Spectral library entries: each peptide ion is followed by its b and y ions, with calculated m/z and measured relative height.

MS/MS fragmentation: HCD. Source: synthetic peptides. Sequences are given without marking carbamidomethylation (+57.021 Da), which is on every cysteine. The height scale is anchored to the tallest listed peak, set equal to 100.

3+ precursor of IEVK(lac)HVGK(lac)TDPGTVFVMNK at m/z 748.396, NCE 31
131.08=3 y2++
147.11=26 y1+
243.13=100 b2+
261.16=55 y2+
342.20=14 b3+
369.20=5 y6++
392.20=37 y3+
491.26=45 y4+
496.77=46 y9++
518.30=24 b8++
542.32=15 b4+
568.82=1 b9++
626.33=14 b10++
638.33=60 y5+
674.86=1 b11++
679.38=23 b5+
703.37=7 b12++
704.86=2 y12++
733.37=14 y13++
737.40=27 y6+
753.89=4 b13++
778.45=30 b6+
803.43=1 b14++
835.47=11 b7+
838.45=15 y7+
851.44=16 y15++
895.47=24 y8+
951.49=8 y16++
992.02=1 b17++
992.52=93 y9+
1001.03=3 y17++
1035.58=20 b8+
1065.55=13 y18++
1107.55=21 y10+
1136.63=9 b9+
1208.60=10 y11+
1251.66=48 b10+
1465.74=7 y13+
1564.80=6 y14+

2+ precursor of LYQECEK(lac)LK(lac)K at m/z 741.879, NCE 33
147.11=47 y1+
277.15=47 b2+
347.23=100 y2+
405.21=23 b3+
460.31=55 y3+
534.26=7 b4+
660.43=54 y4+
789.47=29 y5+
1206.60=3 y8+

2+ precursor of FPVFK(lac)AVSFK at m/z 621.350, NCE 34
147.11=22 y1+
245.13=40 b2+
294.18=13 y2+
344.20=18 b3+
381.21=28 y3+
449.76=4 y7++
480.28=16 y4+
491.27=4 b4+
547.82=46 y9++
551.32=30 y5+
691.38=5 b5+
751.43=34 y6+
762.42=4 b6+
898.50=100 y7+
997.57=60 y8+
1094.62=19 y9+

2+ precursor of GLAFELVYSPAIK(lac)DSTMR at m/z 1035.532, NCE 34
171.11=8 b2+
175.12=27 y1+
242.15=19 b3+
389.22=4 b4+
494.24=30 y4+
518.26=11 b5+
631.34=6 b6+
809.38=6 y6+
993.50=6 y8+
1090.56=59 y9+
1177.59=49 y10+
1340.65=100 y11+
1439.72=41 y12+
1552.80=20 y13+
1681.85=9 y14+

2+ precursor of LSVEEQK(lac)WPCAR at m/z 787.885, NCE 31
175.12=52 y1+
201.12=39 b2+
246.16=5 y2+
300.19=100 b3+
429.23=25 b4+
558.28=9 b5+
573.77=3 y8++
686.34=11 b6+
889.43=1 y6+
1072.53=6 b8+
1169.58=2 b9+
1275.58=1 y9+

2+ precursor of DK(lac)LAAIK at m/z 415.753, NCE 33
147.11=100 y1+
260.20=59 y2+
316.15=64 b2+
331.23=43 y3+
358.24=3 y6++
402.27=76 y4+
429.23=25 b3+
500.27=17 b4+
515.36=92 y5+
571.31=7 b5+
715.47=6 y6+

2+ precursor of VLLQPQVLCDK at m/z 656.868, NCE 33
147.11=6 y1+
213.16=52 b2+
262.14=3 y2+
326.24=10 b3+
422.17=15 y3+
430.22=14 y7++
454.30=1 b4+
535.25=15 y4+
634.32=11 y5+
762.38=3 y6+
859.43=100 y7+
987.49=7 y8+
1100.58=13 y9+
1213.66=1 y10+

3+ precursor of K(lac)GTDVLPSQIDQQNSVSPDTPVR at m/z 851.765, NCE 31
175.12=63 y1+
186.12=2 y3++
258.14=19 b2+
274.19=7 y2+
287.15=13 b5++
342.69=13 y6++
371.24=62 y3+
386.20=73 y7++
392.22=8 b7++
472.29=87 y4+
474.22=45 b4+
573.29=21 b5+
587.31=40 y5+
664.33=5 y12++
686.37=100 b6+
771.40=83 y7+
842.41=14 b15++
842.42=14 y15++
870.47=49 y8+
934.46=19 y17++
935.46=10 b17++
957.50=39 y9+
991.00=2 y18++
998.52=19 b9+
1041.50=5 b19++
1071.54=54 y10+
1098.05=3 y20++
1111.60=3 b10+
1148.57=13 y21++
1199.60=13 y11+
1226.63=16 b11+
1327.66=10 y12+
1442.69=5 y13+
1555.77=4 y14+
1770.86=5 y16+

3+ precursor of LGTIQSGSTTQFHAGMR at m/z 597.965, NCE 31
171.11=42 b2+
175.12=100 y1+
182.09=5 y3++
272.16=42 b3+
286.14=38 y5++
363.18=39 y3+
385.24=12 b4+
434.22=32 y4+
474.23=37 y8++
524.75=9 y9++
571.28=42 y5+
596.78=24 y11++
640.30=82 y12++
715.36=9 b14++
718.35=51 y6+
760.87=7 y14++
839.90=12 y16++
845.44=4 b9+
846.40=43 y7+
947.45=13 y8+
1048.50=12 y9+
1135.53=6 y10+
1279.58=1 y12+

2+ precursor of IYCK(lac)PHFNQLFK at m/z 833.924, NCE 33
147.11=20 y1+
277.15=26 b2+
294.18=29 y2+
407.27=6 y3+
467.25=6 y7++
515.78=6 y8++
535.32=3 y4+
615.84=4 y9++
637.30=1 b4+
649.37=13 y5+
796.44=19 y6+
933.49=17 y7+
1030.55=100 y8+
1230.66=13 y9+

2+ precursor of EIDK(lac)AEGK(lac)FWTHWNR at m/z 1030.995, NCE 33
175.12=41 y1+
243.13=9 b2+
289.16=38 y2+
358.16=5 b3+
475.24=63 y3+
558.28=14 b4+
612.30=85 y4+
652.32=7 y9++
713.35=81 y5+
716.84=4 y10++
752.36=7 y11++
758.36=7 b6+
815.38=6 b7+
852.42=12 y12++
899.43=72 y6+
909.93=6 y13++
1015.49=7 b8+
1046.50=89 y7+
1162.56=3 b9+
1246.61=24 y8+
1303.63=100 y9+
1432.68=83 y10+
1503.71=69 y11+
1703.83=6 y12+
1818.86=7 y13+

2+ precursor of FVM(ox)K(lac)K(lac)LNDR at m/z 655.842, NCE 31
175.12=57 y1+
247.14=36 b2+
290.15=16 y2+
394.18=26 b3+
404.19=33 y3+
459.26=9 y6++
511.27=1 b7++
517.27=100 y4+
532.77=42 y7++
568.79=1 b8++
594.30=14 b4+
717.39=60 y5+
794.41=8 b5+
917.51=67 y6+
1064.54=47 y7+
1136.57=1 b8+
1163.61=6 y8+